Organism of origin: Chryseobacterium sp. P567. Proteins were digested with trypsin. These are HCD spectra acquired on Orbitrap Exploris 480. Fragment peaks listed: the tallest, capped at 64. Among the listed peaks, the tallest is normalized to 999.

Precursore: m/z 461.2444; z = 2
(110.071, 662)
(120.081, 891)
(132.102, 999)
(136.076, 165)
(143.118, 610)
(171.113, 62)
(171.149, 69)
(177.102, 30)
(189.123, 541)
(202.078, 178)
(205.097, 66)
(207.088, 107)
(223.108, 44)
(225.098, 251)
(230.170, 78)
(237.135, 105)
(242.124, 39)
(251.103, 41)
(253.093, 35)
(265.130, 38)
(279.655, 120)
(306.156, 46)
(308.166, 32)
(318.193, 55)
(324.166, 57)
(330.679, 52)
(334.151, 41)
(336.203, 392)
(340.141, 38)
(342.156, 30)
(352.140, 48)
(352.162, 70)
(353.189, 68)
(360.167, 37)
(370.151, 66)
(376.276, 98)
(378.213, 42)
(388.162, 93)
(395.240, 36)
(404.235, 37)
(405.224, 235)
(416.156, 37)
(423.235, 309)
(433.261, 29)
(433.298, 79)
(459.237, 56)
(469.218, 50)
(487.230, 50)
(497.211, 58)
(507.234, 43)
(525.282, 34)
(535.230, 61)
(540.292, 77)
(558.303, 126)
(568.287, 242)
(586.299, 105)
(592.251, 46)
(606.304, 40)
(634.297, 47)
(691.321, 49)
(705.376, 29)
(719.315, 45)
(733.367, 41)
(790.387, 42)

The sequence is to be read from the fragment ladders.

A neutral mass of 920.474 Da follows from the precursor at m/z 461.2444 with charge 2+.

b-ion series, N-terminus onward, starting at 1.007 (a proton):
b(n) 336.203: +335.196 = a gap, not read here
b(n) 423.235: +87.032 = S
b(n) 586.299: +163.064 = Y
b(n) 733.367: +147.068 = F
b(n) 790.387: +57.020 = G
Remainder from the last b ion to MH+ minus water: 113.08 = L/I

Putting the steps together: <gap 335.196>SYFGL. This is not a full sequence. L = Leu or Ile.

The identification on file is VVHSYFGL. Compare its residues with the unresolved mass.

VVH accounts for the 335.196 gap (calc. 335.196).
Its calculated mass is 920.476 Da, and the precursor gives 920.474.

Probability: 95%
What each peak is: 132.10 = y(1), 189.12 = y(2), 336.20 = b(3), 423.24 = b(4), 586.30 = b(5), 733.37 = b(6), 790.39 = b(7), 171.11 = y(2)-H2O, 318.19 = b(3)-H2O, 405.22 = b(4)-H2O, 568.29 = b(5)-H2O, 171.15 = a(2), 395.24 = a(4), 558.30 = a(5), 705.38 = a(6), 177.10 = int. FG-CO, 205.10 = int. FG, 207.09 = int. HS-H2O, 223.11 = int. SY-CO, 225.10 = int. HS, 237.14 = int. VH, 251.10 = int. SY, 306.16 = int. VHS-H2O, 324.17 = int. VHS, 370.15 = int. HSY-H2O, 388.16 = int. HSY, 487.23 = int. VHSY, 535.23 = int. HSYF, 110.07 = immonium H, 120.08 = immonium F, 136.08 = immonium Y